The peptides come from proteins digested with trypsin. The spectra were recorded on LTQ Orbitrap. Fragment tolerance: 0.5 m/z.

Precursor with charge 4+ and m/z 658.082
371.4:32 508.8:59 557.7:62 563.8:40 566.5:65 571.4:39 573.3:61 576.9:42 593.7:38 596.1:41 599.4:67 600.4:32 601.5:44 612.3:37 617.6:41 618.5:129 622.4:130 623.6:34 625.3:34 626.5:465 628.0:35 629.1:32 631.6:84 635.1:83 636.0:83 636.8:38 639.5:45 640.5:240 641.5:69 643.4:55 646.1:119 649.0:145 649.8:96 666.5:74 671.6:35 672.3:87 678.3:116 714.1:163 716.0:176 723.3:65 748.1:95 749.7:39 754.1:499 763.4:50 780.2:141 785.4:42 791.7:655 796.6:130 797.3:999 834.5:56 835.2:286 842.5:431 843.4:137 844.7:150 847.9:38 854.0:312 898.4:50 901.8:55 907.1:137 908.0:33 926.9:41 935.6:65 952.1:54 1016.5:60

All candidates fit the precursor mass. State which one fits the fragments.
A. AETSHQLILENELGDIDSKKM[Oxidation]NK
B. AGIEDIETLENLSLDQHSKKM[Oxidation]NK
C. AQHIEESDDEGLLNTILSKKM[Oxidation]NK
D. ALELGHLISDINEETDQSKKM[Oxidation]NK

B, i.e. AGIEDIETLENLSLDQHSKKM[Oxidation]NK. b and y ions matched: 3 for A, 15 for B, 2 for C and 3 for D.

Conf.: very high
Peak annotations: 599.4 -> b6 | 600.4 -> b6 13C | 635.1 -> y16^3 | 666.5 -> y11^2 | 714.1 -> y12-18^2 | 754.1 -> y19^3 | 780.2 -> y13^2 | 844.7 -> y14^2 | 1016.5 -> y8